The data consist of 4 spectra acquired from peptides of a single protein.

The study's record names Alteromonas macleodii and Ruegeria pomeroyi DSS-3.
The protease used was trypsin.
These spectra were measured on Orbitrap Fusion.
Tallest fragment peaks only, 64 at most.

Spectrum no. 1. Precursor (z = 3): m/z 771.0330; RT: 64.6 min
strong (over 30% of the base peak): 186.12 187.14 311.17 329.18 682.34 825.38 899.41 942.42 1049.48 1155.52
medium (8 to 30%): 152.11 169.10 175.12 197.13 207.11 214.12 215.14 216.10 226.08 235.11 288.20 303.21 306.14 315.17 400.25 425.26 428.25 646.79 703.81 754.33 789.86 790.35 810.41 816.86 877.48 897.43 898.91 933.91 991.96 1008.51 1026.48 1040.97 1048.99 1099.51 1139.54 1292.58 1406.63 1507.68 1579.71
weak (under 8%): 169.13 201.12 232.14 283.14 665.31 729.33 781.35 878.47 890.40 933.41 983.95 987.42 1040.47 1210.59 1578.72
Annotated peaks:
mz,ion
175.12,y1
186.12,internal NV-CO
187.14,a2
197.13,b2-H2O
207.11,internal SF-CO
214.12,internal NV
215.14,b2
216.10,internal TN
235.11,internal SF
288.20,y2
306.14,internal SFA
311.17,b3-H2O
315.17,internal TNV
329.18,b3
400.25,a4
425.26,y3
428.25,b4
646.79,y10²⁺
665.31,y5-NH3
682.34,y5
703.81,y11²⁺
754.33,y12²⁺
781.35,y13-NH3²⁺
789.86,y13²⁺
810.41,y6
816.86,y14-NH3²⁺
825.38,y14²⁺
890.40,y15-NH3²⁺
897.43,y7
898.91,y15²⁺
899.41,y15²⁺+i
933.41,y16-H2O²⁺
933.91,y16-NH3²⁺
942.42,y16²⁺
991.96,y17²⁺
1026.48,y8
1040.47,y18-NH3²⁺
1040.97,y18-NH3²⁺+i
1048.99,y18²⁺
1099.51,y19²⁺
1139.54,b11-NH3
1155.52,y9
1292.58,y10
1406.63,y11
1507.68,y12
1578.72,y13
1579.71,y13+i
Shortlist:
#1 LTNVSFAATNHEESQPC[+57.0215]HLR | confident, 99%

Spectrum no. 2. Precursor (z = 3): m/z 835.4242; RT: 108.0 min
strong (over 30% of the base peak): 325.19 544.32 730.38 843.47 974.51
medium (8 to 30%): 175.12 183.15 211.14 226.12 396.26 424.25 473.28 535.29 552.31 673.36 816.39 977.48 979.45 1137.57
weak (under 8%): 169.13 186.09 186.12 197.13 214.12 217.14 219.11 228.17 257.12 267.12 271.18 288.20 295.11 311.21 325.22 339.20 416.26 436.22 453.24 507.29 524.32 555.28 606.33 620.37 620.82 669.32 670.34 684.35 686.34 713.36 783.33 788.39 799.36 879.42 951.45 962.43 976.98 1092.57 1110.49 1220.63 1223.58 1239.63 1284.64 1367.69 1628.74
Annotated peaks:
mz,ion
169.13,internal VP-CO
175.12,y1
183.15,internal PL-CO
186.09,internal GQ
186.12,internal NV-CO
197.13,internal VP
211.14,internal PL
214.12,internal NV
226.12,b3
228.17,internal VK
257.12,internal AGQ
267.12,internal YM-CO
271.18,y2-NH3
288.20,y2
295.11,internal YM
311.21,a4
325.19,internal PLN
325.22,internal PVK
339.20,b4
416.26,y3
424.25,internal PLNV
436.22,b5-NH3
453.24,b5
473.28,y4
524.32,a6
535.29,b6-NH3
544.32,y5
552.31,b6
620.37,internal PLNVPV
669.32,internal PVKDDN
673.36,y6
684.35,b13²⁺
713.36,y7-NH3
730.38,y7
843.47,y8
974.51,y9
976.98,y17²⁺
977.48,y17²⁺+i
1137.57,y10
1220.63,b12
1284.64,y11
1367.69,b13
1628.74,y14
Shortlist:
#1 GAPLNVPVKDDNFYMLGEAGQIR | confident, 99%

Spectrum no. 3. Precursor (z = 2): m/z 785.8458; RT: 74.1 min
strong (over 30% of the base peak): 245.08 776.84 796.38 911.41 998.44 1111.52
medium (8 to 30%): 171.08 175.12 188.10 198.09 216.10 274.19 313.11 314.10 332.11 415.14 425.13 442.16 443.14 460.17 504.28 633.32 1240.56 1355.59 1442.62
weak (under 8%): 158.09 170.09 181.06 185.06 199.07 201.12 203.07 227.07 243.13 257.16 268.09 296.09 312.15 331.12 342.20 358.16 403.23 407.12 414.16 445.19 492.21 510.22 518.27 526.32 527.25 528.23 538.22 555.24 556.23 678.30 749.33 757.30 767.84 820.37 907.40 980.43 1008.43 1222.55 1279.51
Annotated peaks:
mz,ion
158.09,y1-NH3
175.12,y1
185.06,internal SD-H2O
188.10,a2
198.09,b2-H2O
199.07,b2-NH3
201.12,internal LS
203.07,internal SD
216.10,b2
227.07,internal DE-H2O
243.13,internal EL
245.08,internal DE
257.16,y2-NH3
274.19,y2
313.11,b3-H2O
314.10,b3-NH3
331.12,b3
332.11,internal SDE
358.16,internal DEL
403.23,y3
442.16,b4-H2O
443.14,b4-NH3
445.19,internal SDEL
460.17,b4
504.28,y4
555.24,b5-H2O
556.23,b5-NH3
633.32,y5
678.30,y11²⁺
757.30,b7-H2O
776.84,precursor-H2O²⁺
796.38,y6
911.41,y7
980.43,y8-H2O
998.44,y8
1111.52,y9
1222.55,y10-H2O
1240.56,y10
1355.59,y11
1442.62,y12
Shortlist:
#1 QSDELSDYETEVR | confident, 99%
Looks chimeric with: GDAHLVFYNADGSTSAAC[+57.0215]GNATR/3 at m/z 785.69, with y5 518.27, y7 749.33, y8 820.37, y9 907.40

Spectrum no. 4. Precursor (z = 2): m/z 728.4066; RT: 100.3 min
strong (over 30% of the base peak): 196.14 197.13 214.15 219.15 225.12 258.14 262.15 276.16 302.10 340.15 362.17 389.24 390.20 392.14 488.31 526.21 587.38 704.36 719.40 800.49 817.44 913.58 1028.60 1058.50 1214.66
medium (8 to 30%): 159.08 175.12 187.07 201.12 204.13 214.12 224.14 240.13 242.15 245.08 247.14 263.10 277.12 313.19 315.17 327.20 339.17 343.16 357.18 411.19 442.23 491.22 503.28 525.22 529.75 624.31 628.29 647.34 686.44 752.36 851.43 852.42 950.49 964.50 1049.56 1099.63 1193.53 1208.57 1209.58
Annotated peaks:
mz,ion
159.08,internal DA-CO
187.07,internal DA
214.12,internal NV
214.15,a2
224.14,b2-H2O
225.12,b2-NH3
242.15,b2
258.14,y2-H2O
276.16,y2
302.10,internal DAD
313.19,internal NVV
327.20,internal LNV
339.17,b3-H2O
340.15,b3-NH3
343.16,internal DLN
357.18,b3
389.24,y3
411.19,b4-NH3
442.23,internal DLNV
488.31,y4
526.21,b5-NH3
587.38,y5
686.44,y6
719.40,precursor-H2O²⁺
752.36,b7-H2O
800.49,y7
851.43,b8-H2O
852.42,b8-NH3
913.58,y8
950.49,b9-H2O
1028.60,y9
1049.56,b10-H2O
1099.63,y10
1214.66,y11
Shortlist:
#1 QLDADLNVVVLEK | confident, 99%

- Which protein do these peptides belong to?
  Electron transfer flavoprotein-ubiquinone oxidoreductase (SPO0316, Q5LXA0, Ruegeria pomeroyi).

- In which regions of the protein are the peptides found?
  QLDADLNVVVLEK (31-43), GAPLNVPVKDDNFYMLGEAGQIR (73-95), QSDELSDYETEVR (360-372), LTNVSFAATNHEESQPCHLR (452-471).

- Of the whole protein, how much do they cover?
  Coverage = 69/548 residues = 13%.